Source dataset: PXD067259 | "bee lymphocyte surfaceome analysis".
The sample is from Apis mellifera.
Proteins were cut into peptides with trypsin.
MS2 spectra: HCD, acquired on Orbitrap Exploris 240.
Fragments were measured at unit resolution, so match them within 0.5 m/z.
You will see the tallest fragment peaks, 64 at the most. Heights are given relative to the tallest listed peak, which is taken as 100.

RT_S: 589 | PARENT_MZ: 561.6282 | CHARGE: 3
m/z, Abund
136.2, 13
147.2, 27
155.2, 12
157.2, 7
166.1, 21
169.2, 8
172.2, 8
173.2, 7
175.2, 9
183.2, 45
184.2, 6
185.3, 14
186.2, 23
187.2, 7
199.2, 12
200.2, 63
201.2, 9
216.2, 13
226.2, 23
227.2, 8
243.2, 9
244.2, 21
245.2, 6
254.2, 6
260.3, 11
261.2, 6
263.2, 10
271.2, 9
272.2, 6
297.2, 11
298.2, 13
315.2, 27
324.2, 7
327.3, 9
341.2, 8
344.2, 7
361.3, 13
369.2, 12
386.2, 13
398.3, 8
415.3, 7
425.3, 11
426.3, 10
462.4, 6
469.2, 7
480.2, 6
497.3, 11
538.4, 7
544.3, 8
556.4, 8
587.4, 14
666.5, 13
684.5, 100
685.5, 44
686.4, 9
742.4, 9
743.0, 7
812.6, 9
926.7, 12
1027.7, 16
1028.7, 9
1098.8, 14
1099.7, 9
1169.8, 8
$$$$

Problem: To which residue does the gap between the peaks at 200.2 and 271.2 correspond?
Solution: The gap comes to 71.0. The residue that fits is alanine (A), residue mass 71.0.

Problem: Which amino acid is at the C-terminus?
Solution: It is lysine (K).

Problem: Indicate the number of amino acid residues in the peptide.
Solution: 16 residues long.

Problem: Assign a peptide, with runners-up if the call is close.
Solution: AQANEAATNKPPETIK, 0.99

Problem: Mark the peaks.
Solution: 684.5: y6, 200.2: b2, 183.2: b2-NH3, 685.5: y6 isotope, 147.2: y1, 1027.7: y9, 587.4: y5, 1098.8: y10, 666.5: y6-H2O, 136.2: b3 2+, 361.3: y3, 926.7: y8, 260.3: y2, 497.3: b5-NH3, 243.2: a3 or y2-NH3, 812.6: y7, 1099.7: y10 isotope, 271.2: b3, 1028.7: y9 isotope, 742.4: y14 2+, 1169.8: y11, 172.2: a2, 538.4: y15 3+, 344.2: y3-NH3, 254.2: b3-NH3

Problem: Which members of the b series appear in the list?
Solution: b2 and b3.

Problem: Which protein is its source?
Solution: 26S proteasome non-ATPase regulatory subunit 4 (409609, A0A7M7R3T3), residues 238 to 253.